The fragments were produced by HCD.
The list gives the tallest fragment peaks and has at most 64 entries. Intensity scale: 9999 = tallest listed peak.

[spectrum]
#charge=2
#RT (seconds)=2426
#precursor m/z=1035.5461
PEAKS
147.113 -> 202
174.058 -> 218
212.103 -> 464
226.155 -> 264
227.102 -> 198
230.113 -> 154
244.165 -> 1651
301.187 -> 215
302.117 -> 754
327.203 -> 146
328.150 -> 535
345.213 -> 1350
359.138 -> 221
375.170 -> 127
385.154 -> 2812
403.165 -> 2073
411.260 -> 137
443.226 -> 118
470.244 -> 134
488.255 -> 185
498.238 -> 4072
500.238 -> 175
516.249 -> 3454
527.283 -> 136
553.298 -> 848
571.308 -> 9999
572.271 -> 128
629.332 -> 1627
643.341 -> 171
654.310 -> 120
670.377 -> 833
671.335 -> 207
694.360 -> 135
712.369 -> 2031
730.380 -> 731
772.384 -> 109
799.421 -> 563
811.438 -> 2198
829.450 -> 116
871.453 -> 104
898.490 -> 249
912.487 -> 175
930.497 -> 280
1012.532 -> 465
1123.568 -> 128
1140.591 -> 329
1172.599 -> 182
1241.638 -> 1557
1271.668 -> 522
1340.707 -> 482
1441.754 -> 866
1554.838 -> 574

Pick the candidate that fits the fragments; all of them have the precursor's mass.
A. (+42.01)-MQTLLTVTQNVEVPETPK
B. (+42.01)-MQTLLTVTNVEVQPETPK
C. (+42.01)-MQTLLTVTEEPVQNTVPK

Option A, (+42.01)-MQTLLTVTQNVEVPETPK. The b and y ions that match come to 23 for A, 17 for B and 15 for C.

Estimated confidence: 0.99
Peak annotations:
- 147.113: y1
- 174.058: b1
- 212.103: int(QT-H2O)
- 226.155: y2-H2O
- 227.102: int(PE)
- 230.113: int(QT)
- 244.165: y2
- 302.117: b2
- 327.203: y3-H2O
- 328.150: int(PET)
- 345.213: y3
- 375.170: a3
- 385.154: b3-H2O
- 403.165: b3
- 443.226: int(VTQN)
- 488.255: a4
- 498.238: b4-H2O
- 516.249: b4
- 553.298: y5-H2O
- 571.308: y5
- 629.332: b5
- 670.377: y6
- 712.369: b6-H2O
- 730.380: b6
- 799.421: y7
- 811.438: b7-H2O
- 829.450: b7
- 898.490: y8
- 912.487: b8-H2O
- 930.497: b8
- 1012.532: y9
- 1123.568: y10-NH3
- 1140.591: y10
- 1172.599: b10
- 1241.638: y11
- 1271.668: b11
- 1340.707: y12
- 1441.754: y13
- 1554.838: y14